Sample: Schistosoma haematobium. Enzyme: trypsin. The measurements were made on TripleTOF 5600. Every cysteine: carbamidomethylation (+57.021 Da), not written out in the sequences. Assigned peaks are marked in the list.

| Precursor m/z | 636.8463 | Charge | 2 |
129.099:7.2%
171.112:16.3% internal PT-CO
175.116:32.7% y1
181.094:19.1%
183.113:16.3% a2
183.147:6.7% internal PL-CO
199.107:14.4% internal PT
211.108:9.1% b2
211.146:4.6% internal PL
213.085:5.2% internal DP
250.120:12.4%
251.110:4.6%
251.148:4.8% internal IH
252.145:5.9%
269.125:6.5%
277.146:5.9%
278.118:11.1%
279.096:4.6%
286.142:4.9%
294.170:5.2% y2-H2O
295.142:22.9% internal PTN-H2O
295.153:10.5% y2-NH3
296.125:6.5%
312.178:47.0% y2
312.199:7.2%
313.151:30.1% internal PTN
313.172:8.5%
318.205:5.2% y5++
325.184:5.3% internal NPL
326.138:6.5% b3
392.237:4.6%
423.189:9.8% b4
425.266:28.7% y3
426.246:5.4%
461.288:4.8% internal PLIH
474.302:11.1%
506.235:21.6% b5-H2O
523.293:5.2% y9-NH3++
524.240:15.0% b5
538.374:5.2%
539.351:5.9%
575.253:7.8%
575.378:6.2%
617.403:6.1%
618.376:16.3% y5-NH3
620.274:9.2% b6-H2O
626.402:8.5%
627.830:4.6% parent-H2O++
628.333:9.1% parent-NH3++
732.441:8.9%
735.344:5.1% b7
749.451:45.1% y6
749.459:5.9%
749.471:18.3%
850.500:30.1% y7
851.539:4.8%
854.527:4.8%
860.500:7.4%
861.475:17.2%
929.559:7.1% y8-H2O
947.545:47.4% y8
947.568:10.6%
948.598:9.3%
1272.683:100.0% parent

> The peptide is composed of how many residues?
Residues: 11.

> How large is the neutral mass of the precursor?
It is 1271.678 Da, since (m/z − 1.00728) × 2 gives that value.

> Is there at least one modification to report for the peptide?
Yes: cyclisation to pyroglutamate on the N-terminus.

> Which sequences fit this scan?
(pyro)-QVDPTNPLIHR
Certainty: high, 99%
Alternatives: -

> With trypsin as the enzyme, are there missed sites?
No.

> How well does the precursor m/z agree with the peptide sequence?
A theoretical m/z of 636.8384 puts the error at +12.4 ppm.